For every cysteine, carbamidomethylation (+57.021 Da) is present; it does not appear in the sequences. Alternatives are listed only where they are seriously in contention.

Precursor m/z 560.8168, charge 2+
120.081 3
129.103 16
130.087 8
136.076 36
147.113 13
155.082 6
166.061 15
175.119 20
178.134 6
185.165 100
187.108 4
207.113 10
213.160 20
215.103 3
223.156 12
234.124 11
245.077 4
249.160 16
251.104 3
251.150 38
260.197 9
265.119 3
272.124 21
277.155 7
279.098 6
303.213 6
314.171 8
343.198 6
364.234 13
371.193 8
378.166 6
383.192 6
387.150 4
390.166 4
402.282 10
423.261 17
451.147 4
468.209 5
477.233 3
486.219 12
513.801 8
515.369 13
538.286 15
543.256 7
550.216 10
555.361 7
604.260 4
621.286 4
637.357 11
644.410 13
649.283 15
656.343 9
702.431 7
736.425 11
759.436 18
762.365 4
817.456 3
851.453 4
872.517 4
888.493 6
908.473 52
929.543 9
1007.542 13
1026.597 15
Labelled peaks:
129.103: y1-H2O
130.087: y1-NH3
136.076: imm(Y)
147.113: y1
185.165: a2
187.108: int(DV-CO)
213.160: b2
215.103: int(DV)
249.160: int(YI-CO)
251.104: int(DY-CO)
260.197: y2
272.124: int(VGD)
277.155: int(YI)
279.098: int(DY)
314.171: int(DVV)
371.193: int(VGDV)
378.166: int(VDY)
423.261: y3
477.233: int(VVDY)
538.286: y4
637.357: y5
736.425: y6
851.453: y7
908.473: y8
1007.542: y9
Candidate sequences:
1) IVGDVVDYIK, probability 99%
Elemental formula: C52H85N11O16; Monoisotopic mass: 1119.6176 Da; Error: +1.3 ppm; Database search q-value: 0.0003; Measured neutral mass: 1119.619 Da; Residues the ladder does not order: none

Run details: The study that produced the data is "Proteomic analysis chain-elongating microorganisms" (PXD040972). Sample conditions: organism: Clostridium kluyveri-dominated enrichment culture; material: cell pellet; medium: mineral medium. Cleaved with trypsin. Run on Q Exactive, fragmented with HCD.